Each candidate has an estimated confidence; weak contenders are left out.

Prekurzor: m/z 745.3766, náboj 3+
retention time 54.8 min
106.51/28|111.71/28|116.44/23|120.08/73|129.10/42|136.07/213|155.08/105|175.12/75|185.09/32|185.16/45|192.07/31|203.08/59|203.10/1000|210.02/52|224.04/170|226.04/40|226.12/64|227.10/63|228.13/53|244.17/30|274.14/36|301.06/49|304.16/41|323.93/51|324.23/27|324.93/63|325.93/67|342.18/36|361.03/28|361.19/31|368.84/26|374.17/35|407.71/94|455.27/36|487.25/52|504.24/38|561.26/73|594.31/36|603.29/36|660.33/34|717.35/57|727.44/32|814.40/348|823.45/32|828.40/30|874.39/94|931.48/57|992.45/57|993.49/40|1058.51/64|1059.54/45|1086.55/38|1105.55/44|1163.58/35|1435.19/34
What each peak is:
y1 +R: 175.12
y2 +E: 304.16
y4 +AE: 504.24
y5 +G: 561.26
y6 +V: 660.33
y7 +G: 717.35
y8 +P: 814.40
y8^2: 407.71
b3 +MPL: 342.18
b4 +I: 455.27
b8: 931.48
internal PGA: 226.12
internal VGA: 228.13
internal PLI: 324.23
imm F: 120.08
imm Y: 136.07
Interpretation: MPLITFIDTPGAYPGVGAEER
Chance of being right: 50%
Also possible: MPIITFIDTPGAYPGVGAEER [50%]
Mass alone cannot separate the I and L versions.

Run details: The sample was digested using trypsin. Note that the instrument was Q Exactive HF.